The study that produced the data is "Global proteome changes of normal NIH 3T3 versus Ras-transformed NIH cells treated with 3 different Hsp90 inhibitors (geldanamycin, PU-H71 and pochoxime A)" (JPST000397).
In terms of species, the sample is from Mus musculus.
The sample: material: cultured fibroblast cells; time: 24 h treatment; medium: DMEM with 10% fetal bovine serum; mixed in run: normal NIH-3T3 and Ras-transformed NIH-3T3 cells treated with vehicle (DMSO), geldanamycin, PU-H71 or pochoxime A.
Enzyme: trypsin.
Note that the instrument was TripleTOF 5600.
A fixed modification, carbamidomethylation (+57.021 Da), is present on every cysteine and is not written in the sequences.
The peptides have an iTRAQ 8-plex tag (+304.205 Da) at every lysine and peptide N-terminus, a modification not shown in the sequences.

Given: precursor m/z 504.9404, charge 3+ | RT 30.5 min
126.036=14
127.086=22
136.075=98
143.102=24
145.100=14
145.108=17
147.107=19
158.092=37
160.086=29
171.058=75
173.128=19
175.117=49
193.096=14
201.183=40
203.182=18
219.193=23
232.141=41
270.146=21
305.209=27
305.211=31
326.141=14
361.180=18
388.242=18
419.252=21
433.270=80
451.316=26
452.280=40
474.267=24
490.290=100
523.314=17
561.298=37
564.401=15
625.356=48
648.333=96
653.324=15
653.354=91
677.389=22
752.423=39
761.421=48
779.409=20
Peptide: QGYVLSSIEGR (90%)
Modifications: only the fixed ones
Formula: C59[13C]7H109N18[15N]O21
Calculated monoisotopic mass: 1511.8251 Da
Precursor error: -17.0 ppm
Explained intensity: 59%
Protein match: Mitotic checkpoint protein BUB3 (Bub3, Q9WVA3)
Location: 192-202
Precursor neutral mass: 1511.799 Da
Stretches of unproven order: none
Fragment matches: 136.075 imm. Y; 158.092 y1-NH3; 175.117 y1; 232.141 y2; 305.211 cleaved tag; 361.180 y3; 433.270 b1; 474.267 y4; 490.290 b2; 561.298 y5; 625.356 a3; 648.333 y6; 653.354 b3; 752.423 b4; 761.421 y7